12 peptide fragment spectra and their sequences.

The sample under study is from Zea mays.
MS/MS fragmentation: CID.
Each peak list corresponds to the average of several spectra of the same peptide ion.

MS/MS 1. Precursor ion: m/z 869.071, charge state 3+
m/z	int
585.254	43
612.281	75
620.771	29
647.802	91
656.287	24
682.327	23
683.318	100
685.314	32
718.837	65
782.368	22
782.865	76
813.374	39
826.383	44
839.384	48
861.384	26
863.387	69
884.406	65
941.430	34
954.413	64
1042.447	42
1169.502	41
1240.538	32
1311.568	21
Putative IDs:
  RAEEAQQAGPNAAAAQSN(deam)GTGYQASR (confidence 90%)
Mods: deamidation on N18
Theoretical neutral mass: 2604.1913 Da
Matched peaks: 782.368: y7+, 839.384: y8+, 954.413: y9+, 1169.502: y11+, 585.254: y11++, 1240.538: y12+, 620.771: y12++, 1311.568: y13+, 656.287: y13++, 861.384: y18++, 685.314: b6+, 813.374: b7+, 884.406: b8+, 941.430: b9+, 612.281: b12++, 647.802: b13++, 683.318: b14++, 718.837: b15++, 782.865: b16++, 826.383: b17++, 863.387: precursor-NH3+++

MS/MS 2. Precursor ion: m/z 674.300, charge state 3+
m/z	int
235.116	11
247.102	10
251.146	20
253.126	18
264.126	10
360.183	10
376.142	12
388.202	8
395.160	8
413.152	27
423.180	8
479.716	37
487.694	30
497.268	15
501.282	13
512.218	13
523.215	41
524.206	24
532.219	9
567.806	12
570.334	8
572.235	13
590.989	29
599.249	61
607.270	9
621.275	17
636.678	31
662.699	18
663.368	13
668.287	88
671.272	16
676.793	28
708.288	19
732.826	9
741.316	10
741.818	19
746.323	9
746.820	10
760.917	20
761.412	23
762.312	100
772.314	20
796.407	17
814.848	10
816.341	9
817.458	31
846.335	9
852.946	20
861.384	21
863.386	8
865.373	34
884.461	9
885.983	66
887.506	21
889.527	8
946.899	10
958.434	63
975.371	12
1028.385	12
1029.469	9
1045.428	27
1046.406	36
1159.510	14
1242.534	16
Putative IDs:
  QYTFEGHEAPVYSVC(cam)PH (confidence 99%)
Mods: carbamidomethylation on C15
Theoretical neutral mass: 2019.8785 Da
Matched peaks: 253.126: y2+, 413.152: y3+, 512.218: y4+, 599.249: y5+, 762.312: y6+, 861.384: y7+, 958.434: y8+, 479.716: y8++, 1029.469: y9+, 676.793: y12++, 741.316: y13++, 814.848: y14++, 865.373: y15++, 946.899: y16++, 532.219: b9++, 235.116: y2-H2O+, 376.142: b3-NH3+, 523.215: b4-NH3+, 708.288: b6-H2O+, 846.335: b7-NH3+, 423.180: b7-H2O++, 975.371: b8-NH3+, 487.694: b8-H2O++, 1045.428: b9-H2O+, 1046.406: b9-NH3+, 572.235: b10-NH3++, 1242.534: b11-NH3+, 621.275: b11-H2O++, 746.323: b13-H2O++, 746.820: b13-NH3++, 264.126: a2+, 668.287: precursor-H2O+++, 360.183: int PVY, 395.160: int GHEA, 741.818: y13++ isotope

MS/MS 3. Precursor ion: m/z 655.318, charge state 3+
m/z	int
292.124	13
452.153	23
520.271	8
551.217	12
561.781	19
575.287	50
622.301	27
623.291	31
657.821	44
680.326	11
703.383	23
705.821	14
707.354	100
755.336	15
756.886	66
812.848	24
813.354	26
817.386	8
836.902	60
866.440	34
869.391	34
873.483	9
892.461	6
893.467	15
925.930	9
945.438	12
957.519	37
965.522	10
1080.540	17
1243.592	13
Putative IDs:
  SGFC(cam)VVAYDVYKPTMAR (confidence 99%)
Mods: carbamidomethylation on C4
Theoretical neutral mass: 1962.9332 Da
Matched peaks: 575.287: y5+, 703.383: y6+, 866.440: y7+, 1080.540: y9+, 1243.592: y10+, 622.301: y10++, 657.821: y11++, 707.354: y12++, 756.886: y13++, 836.902: y14++, 292.124: b3+, 452.153: b4+, 551.217: b5+

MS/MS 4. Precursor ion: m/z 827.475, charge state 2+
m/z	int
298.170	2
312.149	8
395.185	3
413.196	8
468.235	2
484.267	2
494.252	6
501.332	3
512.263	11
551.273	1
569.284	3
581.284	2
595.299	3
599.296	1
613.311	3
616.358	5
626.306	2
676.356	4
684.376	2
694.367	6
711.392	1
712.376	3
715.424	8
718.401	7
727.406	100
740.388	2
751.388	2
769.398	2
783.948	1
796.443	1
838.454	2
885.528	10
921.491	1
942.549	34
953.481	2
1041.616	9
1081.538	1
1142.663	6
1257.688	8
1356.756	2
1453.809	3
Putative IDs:
  SIPVDTVGGIVDQLIK (confidence 99%)
Mods: none
Theoretical neutral mass: 1652.9349 Da
Matched peaks: 501.332: y4+, 616.358: y5+, 715.424: y6+, 885.528: y8+, 942.549: y9+, 1041.616: y10+, 1142.663: y11+, 1257.688: y12+, 1356.756: y13+, 1453.809: y14+, 727.406: y14++, 783.948: y15++, 298.170: b3+, 512.263: b5+, 613.311: b6+, 712.376: b7+, 769.398: b8+, 718.401: y14-H2O++, 494.252: b5-H2O+, 595.299: b6-H2O+, 694.367: b7-H2O+, 751.388: b8-H2O+, 921.491: b10-H2O+, 484.267: a5+, 684.376: a7+, 312.149: int PVD, 413.196: int PVDT, 569.284: int PVDTVG

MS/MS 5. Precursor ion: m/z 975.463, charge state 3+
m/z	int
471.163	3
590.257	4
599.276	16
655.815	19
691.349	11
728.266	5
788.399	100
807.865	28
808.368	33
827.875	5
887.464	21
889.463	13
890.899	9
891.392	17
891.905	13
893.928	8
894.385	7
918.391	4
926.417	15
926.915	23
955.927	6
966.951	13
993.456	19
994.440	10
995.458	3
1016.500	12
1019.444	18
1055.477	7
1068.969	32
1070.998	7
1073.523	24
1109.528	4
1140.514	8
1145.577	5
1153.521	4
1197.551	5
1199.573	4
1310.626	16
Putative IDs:
  SHPSVEDAAVFGLPDEEAGEVPASC(cam)VVR (confidence 90%)
Mods: carbamidomethylation on C25
Theoretical neutral mass: 2923.3658 Da
Matched peaks: 691.349: y6+, 788.399: y7+, 887.464: y8+, 1016.500: y9+, 1073.523: y10+, 807.865: y15++, 894.385: b9+, 993.456: b10+, 1140.514: b11+, 1197.551: b12+, 599.276: b12++, 1310.626: b13+, 655.815: b13++, 890.899: b17++, 926.417: b18++, 1019.444: b20++, 1068.969: b21++, 590.257: b12-H2O++, 471.163: int PDEE, 808.368: y15++ isotope, 891.392: b17++ isotope, 891.905: b17++ 2nd isotope, 926.915: b18++ isotope

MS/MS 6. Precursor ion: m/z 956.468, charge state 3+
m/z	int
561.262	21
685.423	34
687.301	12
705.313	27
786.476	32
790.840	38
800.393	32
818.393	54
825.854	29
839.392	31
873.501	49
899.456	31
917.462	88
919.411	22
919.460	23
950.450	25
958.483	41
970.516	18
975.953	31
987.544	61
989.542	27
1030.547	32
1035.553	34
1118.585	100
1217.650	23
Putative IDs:
  QLTSMGSLVLC(cam)C(cam)GDGAVMNSTNLGLLR (confidence 90%)
Mods: carbamidomethylation on C11 and carbamidomethylation on C12
Theoretical neutral mass: 2866.3809 Da
Matched peaks: 685.423: y6+, 786.476: y7+, 873.501: y8+, 987.544: y9+, 1118.585: y10+, 1217.650: y11+, 839.392: y16++, 919.411: y17++, 975.953: y18++, 561.262: b5+, 705.313: b7+, 818.393: b8+, 917.462: b9+, 1030.547: b10+, 970.516: y9-NH3+, 687.301: b7-H2O+, 800.393: b8-H2O+, 899.456: b9-H2O+, 950.450: precursor-H2O+++

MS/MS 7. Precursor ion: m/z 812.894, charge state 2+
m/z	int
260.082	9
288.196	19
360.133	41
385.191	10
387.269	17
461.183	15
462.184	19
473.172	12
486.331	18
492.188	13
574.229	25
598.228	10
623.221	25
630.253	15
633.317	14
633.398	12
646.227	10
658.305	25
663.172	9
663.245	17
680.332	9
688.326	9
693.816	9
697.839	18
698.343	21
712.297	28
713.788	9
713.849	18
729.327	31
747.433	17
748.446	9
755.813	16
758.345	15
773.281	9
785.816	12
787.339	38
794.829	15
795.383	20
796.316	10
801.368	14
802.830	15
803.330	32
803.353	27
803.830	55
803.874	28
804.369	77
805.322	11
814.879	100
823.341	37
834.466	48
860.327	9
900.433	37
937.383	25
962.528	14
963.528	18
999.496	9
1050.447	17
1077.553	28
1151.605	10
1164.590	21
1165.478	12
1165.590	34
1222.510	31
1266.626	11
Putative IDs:
  TEETSDQSNFVVLR (confidence 99%)
Mods: none
Theoretical neutral mass: 1623.7740 Da
Matched peaks: 288.196: y2+, 387.269: y3+, 486.331: y4+, 633.398: y5+, 747.433: y6+, 834.466: y7+, 962.528: y8+, 1077.553: y9+, 1164.590: y10+, 633.317: y11++, 697.839: y12++, 360.133: b3+, 461.183: b4+, 663.245: b6+, 773.281: b7-H2O+, 860.327: b8-H2O+, 803.874: precursor-H2O++, 804.369: precursor-NH3++, 698.343: y12++ isotope, 748.446: y6+ isotope

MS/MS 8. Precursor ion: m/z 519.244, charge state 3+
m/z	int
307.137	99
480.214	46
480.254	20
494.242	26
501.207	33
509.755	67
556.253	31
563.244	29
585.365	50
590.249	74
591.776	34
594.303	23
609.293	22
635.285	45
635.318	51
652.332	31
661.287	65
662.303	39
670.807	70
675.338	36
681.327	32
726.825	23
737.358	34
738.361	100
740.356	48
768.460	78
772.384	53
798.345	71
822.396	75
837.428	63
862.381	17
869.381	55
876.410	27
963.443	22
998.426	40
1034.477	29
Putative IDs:
  SQASALEAHAAPN(deam)C(cam)K (confidence 99%)
Mods: deamidation on N13 and carbamidomethylation on C14
Theoretical neutral mass: 1554.7097 Da
Organism: Zea mays
Matched peaks: 307.137: y2+, 590.249: y5+, 661.287: y6+, 798.345: y7+, 869.381: y8+, 998.426: y9+, 556.253: y10++, 591.776: y11++, 635.285: y12++, 670.807: y13++, 501.207: y4-H2O+, 662.303: y13-NH3++, 740.356: b8-H2O+

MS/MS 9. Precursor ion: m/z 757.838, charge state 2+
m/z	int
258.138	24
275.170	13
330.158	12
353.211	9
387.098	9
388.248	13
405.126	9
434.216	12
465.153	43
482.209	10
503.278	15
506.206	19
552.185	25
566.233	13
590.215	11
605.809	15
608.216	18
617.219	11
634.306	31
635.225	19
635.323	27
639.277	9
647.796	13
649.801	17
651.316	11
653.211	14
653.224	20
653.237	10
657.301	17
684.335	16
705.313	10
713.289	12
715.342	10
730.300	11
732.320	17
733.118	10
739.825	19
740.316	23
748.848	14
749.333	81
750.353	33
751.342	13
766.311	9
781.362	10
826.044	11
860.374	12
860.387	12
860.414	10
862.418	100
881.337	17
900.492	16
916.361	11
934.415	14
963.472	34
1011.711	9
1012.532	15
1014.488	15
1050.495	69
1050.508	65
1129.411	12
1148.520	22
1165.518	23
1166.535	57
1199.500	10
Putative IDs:
  SDFDSTLDMDLQK (confidence 99%)
Mods: none
Theoretical neutral mass: 1513.6606 Da
Matched peaks: 275.170: y2+, 388.248: y3+, 503.278: y4+, 634.306: y5+, 749.333: y6+, 862.418: y7+, 963.472: y8+, 1050.508: y9+, 1165.518: y10+, 465.153: b4+, 552.185: b5+, 653.237: b6+, 766.311: b7+, 881.337: b8+, 258.138: y2-NH3+, 732.320: y6-NH3+, 647.796: y11-H2O++, 705.313: y12-H2O++, 635.225: b6-H2O+, 330.158: int TLD

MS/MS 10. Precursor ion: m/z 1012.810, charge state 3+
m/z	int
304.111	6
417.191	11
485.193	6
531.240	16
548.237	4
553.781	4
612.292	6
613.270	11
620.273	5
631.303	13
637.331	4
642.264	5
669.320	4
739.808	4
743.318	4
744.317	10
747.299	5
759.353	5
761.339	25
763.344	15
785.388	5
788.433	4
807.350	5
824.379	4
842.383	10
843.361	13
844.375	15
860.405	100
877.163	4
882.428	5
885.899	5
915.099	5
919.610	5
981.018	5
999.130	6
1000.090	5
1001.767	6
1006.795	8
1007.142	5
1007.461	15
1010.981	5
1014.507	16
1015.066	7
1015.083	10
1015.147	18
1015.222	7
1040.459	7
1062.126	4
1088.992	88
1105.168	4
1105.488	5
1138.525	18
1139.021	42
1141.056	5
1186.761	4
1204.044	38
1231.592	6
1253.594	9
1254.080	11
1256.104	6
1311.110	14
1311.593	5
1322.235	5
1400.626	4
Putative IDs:
  SSEINVMVPSGGADGDWVEHALPQQYIH (confidence 90%)
Mods: none
Theoretical neutral mass: 3035.4083 Da
Matched peaks: 785.388: y6+, 553.781: y9++, 1040.459: y19++, 1088.992: y20++, 1138.525: y21++, 1204.044: y22++, 1253.594: y23++, 304.111: b3+, 417.191: b4+, 531.240: b5+, 761.339: b7+, 860.405: b8+, 612.292: b6-H2O+, 613.270: b6-NH3+, 743.318: b7-H2O+, 744.317: b7-NH3+, 842.383: b8-H2O+, 843.361: b8-NH3+, 1006.795: precursor-H2O+++, 1007.142: precursor-NH3+++, 485.193: int PSGGAD, 1007.461: precursor-NH3+++ isotope, 1139.021: y21++ isotope, 1254.080: y23++ isotope

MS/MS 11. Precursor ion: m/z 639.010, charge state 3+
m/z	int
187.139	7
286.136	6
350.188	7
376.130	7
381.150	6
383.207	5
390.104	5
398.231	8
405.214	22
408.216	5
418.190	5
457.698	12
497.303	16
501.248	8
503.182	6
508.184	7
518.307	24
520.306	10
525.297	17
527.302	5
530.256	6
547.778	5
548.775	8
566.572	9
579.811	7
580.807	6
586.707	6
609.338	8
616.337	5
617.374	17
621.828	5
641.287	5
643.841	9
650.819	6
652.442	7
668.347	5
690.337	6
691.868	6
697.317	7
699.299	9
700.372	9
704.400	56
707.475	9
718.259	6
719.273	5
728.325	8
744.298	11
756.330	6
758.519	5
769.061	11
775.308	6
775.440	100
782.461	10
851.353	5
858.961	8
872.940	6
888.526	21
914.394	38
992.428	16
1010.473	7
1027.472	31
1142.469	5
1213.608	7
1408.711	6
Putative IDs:
  SAGPLVNC(cam)DLIASVIVMR (confidence 90%)
Mods: carbamidomethylation on C8
Theoretical neutral mass: 1914.0067 Da
Matched peaks: 518.307: y4+, 617.374: y5+, 704.400: y6+, 775.440: y7+, 888.526: y8+, 525.297: b6+, 914.394: b9+, 1027.472: b10+, 408.216: b5-H2O+, 497.303: a6+, 390.104: int NC(cam)D, 503.182: int NC(cam)DL, 699.299: int PLVNC(cam)D

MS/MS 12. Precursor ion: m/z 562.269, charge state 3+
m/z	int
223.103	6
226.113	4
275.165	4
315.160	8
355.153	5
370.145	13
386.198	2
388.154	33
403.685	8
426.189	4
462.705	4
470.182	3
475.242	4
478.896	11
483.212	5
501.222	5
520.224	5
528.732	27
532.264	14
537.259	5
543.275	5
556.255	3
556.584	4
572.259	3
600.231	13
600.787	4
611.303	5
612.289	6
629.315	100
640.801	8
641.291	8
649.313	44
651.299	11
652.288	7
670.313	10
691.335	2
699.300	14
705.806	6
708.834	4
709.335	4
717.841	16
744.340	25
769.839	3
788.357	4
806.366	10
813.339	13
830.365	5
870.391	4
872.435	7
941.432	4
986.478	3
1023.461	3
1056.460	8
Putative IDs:
  SYHPDVNKDPGAEQK (confidence 99%)
Mods: none
Theoretical neutral mass: 1683.7853 Da
Matched peaks: 275.165: y2+, 475.242: y4+, 532.264: y5+, 629.315: y6+, 315.160: y6++, 744.340: y7+, 872.435: y8+, 986.478: y9+, 543.275: y10++, 600.787: y11++, 649.313: y12++, 717.841: y13++, 478.896: y13+++, 388.154: b3+, 600.231: b5+, 699.300: b6+, 813.339: b7+, 941.432: b8+, 1056.460: b9+, 528.732: b9++, 641.291: b12++, 705.806: b13++, 769.839: b14++, 386.198: y3-H2O+, 611.303: y6-H2O+, 612.289: y6-NH3+, 640.801: y12-NH3++, 708.834: y13-H2O++, 370.145: b3-H2O+, 462.705: b8-NH3++, 520.224: b9-NH3++, 223.103: a2+, 556.255: precursor-H2O+++, 556.584: precursor-NH3+++, 226.113: int PGA, 355.153: int PGAE, 426.189: int PDVN, 483.212: int PGAEQ, 709.335: y13-H2O++ isotope